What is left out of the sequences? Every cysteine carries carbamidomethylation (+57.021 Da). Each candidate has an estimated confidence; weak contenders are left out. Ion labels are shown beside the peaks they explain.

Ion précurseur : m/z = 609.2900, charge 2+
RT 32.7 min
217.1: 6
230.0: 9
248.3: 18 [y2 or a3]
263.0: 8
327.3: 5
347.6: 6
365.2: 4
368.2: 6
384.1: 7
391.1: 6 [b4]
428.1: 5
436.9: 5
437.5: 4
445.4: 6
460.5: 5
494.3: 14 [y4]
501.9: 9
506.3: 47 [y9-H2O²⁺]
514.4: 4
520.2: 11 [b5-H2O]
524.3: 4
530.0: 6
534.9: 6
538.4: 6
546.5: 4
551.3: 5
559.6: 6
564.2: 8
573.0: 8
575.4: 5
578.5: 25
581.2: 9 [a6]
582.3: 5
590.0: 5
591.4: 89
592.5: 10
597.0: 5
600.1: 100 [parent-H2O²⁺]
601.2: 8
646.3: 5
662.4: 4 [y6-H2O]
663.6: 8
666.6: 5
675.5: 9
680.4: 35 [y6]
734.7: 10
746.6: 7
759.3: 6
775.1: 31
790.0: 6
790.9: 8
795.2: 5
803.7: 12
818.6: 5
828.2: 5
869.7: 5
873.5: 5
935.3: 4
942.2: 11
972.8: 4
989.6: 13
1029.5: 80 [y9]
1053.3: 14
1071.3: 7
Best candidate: TSSDFADFVTK
How sure: high, 99%
Lower-ranked matches: nothing close
Formula: C54H80N12O20; Precursor neutral mass: 1216.565 Da

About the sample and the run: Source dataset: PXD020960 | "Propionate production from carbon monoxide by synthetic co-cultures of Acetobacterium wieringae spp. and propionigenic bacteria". The study's record names Acetobacterium wieringae and Anaerotignum neopropionicum DSM 3847. Recorded for this sample: strain: Acetobacterium wieringae strain JM + Anaerotignum neopropionicum DSM 3847; material: cell pellet; treatment: carbon monoxide with 20 mM acetate; medium: basal medium with 1 mM formate, 0.1 g/L yeast extract, 20 mM acetate, CO/N2/CO2 (50:30:20) headspace; time: day 15; extract: SDS lysate, in-gel trypsin digest; fraction: gel slice 3. The protein sample was treated with trypsin for digestion. Instrument: LTQ Orbitrap, CID. Expect fragment mass errors of up to 0.5 m/z.